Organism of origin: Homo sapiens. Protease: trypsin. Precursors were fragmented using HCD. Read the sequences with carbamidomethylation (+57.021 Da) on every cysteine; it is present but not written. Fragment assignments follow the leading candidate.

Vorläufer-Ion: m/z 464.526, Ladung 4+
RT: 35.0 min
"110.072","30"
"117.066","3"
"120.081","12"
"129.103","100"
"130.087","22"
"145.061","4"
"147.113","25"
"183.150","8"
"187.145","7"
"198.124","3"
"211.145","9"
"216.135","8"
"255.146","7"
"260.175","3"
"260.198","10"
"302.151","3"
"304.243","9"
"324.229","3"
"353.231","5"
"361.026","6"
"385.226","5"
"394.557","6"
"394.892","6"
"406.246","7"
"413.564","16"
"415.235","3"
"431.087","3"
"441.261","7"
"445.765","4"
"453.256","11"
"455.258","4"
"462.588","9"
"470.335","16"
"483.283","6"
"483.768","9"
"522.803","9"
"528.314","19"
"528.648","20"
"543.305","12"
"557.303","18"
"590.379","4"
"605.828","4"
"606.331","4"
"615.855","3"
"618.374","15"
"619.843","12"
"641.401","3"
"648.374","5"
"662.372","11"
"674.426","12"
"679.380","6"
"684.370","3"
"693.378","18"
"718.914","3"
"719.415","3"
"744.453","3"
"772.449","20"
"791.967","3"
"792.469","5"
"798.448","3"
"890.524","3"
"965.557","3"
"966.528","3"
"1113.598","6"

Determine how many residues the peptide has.
18 residues.

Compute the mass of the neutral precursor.
A neutral mass of 1854.075 Da follows from (m/z − 1.00728) × 4.

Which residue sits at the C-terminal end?
Lysine [K].

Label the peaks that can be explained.
147.11 -> y1 +K; 260.20 -> y2 +I; 187.15 -> y3 2+ +L; 470.34 -> y4 +P; 674.43 -> y6 +GF; 406.25 -> y7 2+ +H; 965.56 -> y9 +PG; 483.28 -> y9 2+; 615.86 -> y12 2+ +PPA; 791.97 -> y15 2+ +PVR; 528.31 -> y15 3+; 145.06 -> b2 +GS; 890.52 -> b9; 445.77 -> b9 2+; 522.80 -> b11 2+ +PG; 394.56 -> b12 3+ +H; 619.84 -> b13 2+ +G; 413.56 -> b13 3+; 693.38 -> b14 2+ +F; 462.59 -> b14 3+; 798.45 -> b16 2+ +PL; 129.10 -> y1-H2O; 130.09 -> y1-NH3; 255.15 -> b3-H2O; 684.37 -> b14-H2O 2+; 117.07 -> a2; 183.15 -> internal PL-CO; 198.12 -> internal SK-H2O; 211.15 -> internal PL; 216.14 -> internal SK; 302.15 -> internal GFP; 324.23 -> internal PLI; 353.23 -> internal PVR; 415.24 -> internal GFPL; 618.37 -> internal PVRPPA; 110.07 -> imm H; 120.08 -> imm F; 394.89 -> b12 3+ iso1; 528.65 -> y15 3+ iso1; 792.47 -> y15 2+ iso1

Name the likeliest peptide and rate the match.
GSKPVRPPAPGHGFPLIK (prob. 0.99)

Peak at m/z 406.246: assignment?
What appears at m/z 406.246 is y7 2+, namely the last 7 residues (HGFPLIK), charge 2+.

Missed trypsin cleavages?
Missed cleavages: none.

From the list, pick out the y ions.
y1, y2, y3, y4, y6, y7, y9, y12 and y15.